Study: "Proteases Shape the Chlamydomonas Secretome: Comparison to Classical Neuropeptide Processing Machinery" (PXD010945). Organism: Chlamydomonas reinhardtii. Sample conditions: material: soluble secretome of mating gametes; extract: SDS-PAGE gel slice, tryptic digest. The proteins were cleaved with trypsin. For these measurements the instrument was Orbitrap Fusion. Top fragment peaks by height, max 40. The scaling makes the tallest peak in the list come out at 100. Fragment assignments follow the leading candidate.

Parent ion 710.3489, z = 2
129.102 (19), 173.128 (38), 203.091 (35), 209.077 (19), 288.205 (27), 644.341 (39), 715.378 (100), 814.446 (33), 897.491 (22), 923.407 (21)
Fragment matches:
ion	m/z
a2+	173.13
y7+	644.34
y8+	715.38
y9+	814.45
y10-CH4SO+	897.49
First choice: SIEEM(ox)VAAANAAAR, 0.60